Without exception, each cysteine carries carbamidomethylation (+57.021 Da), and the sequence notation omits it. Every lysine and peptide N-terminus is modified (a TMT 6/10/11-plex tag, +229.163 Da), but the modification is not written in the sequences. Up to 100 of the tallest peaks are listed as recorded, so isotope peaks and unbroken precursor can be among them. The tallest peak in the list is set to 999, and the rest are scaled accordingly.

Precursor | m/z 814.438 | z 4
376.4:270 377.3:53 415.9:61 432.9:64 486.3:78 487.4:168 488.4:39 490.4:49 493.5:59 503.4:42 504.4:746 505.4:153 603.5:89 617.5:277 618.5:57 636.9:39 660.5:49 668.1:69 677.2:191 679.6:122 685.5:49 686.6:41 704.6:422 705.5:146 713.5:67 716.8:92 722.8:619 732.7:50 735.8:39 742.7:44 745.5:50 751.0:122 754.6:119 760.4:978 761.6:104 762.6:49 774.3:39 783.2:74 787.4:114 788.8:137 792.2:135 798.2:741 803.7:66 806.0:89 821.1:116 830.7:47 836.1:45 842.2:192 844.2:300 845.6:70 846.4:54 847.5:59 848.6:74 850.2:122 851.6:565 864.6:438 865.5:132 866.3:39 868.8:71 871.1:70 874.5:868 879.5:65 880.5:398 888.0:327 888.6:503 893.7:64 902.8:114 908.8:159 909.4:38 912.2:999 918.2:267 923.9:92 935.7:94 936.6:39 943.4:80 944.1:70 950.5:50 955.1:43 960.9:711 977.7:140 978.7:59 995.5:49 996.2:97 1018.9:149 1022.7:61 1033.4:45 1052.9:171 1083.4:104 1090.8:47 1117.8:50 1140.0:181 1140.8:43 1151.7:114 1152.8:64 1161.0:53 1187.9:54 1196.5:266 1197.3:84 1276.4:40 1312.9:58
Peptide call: FLLGTSSSENSQPAHLHELLCSLQK
Certainty: 0.99
Modified residues: only the fixed ones
Molecular formula: C137[13C]8H234N36[15N]2O44S
Monoisotopic mass: 3253.7171 Da
Bond coverage: 17 of 24
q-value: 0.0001
Protein: Probable E3 ubiquitin-protein ligase HERC1 (HERC1, Q15751)
Location: 970-994
Peak labels: 376.4 (y1), 432.9 (y5 2+), 487.4 (y2-NH3), 488.4 (y2-NH3 isotope), 490.4 (b2), 504.4 (y2), 505.4 (y2 isotope), 603.5 (b3), 617.5 (y3), 618.5 (y3 isotope), 660.5 (b4), 704.6 (y4), 705.5 (y4 isotope), 722.8 (b18 3+), 760.4 (b19 3+), 798.2 (b20 3+), 847.5 (y5-NH3), 848.6 (b6), 851.6 (b21 3+), 864.6 (y5), 865.5 (y5 isotope), 880.5 (b22 3+), 888.0 (y13 2+), 893.7 (b15 2+), 918.2 (b23 3+), 935.7 (b7), 936.6 (b7 isotope), 977.7 (y6), 978.7 (y6 isotope), 1018.9 (b17 2+), 1022.7 (b8), 1052.9 (y16 2+), 1083.4 (b18 2+), 1090.8 (y7), 1140.0 (b19 2+), 1151.7 (b9), 1152.8 (b9 isotope), 1196.5 (b20 2+), 1276.4 (b21 2+)

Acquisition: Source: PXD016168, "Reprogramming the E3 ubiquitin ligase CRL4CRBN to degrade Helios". The sample comes from Homo sapiens. Recorded for this sample: run type: fraction series; strain: Jurkat; material: cells; health: T-cell acute lymphoblastic leukemia cell line; time: 4 hours; tmt channels: vehicle (DMSO) x3, ALV1 1 µM, ALV2 1 µM; fraction: 17. Digestion: trypsin. The fragmentation method was CID, and the measurements were made on Orbitrap Fusion Lumos. Fragment tolerance: 0.5 m/z.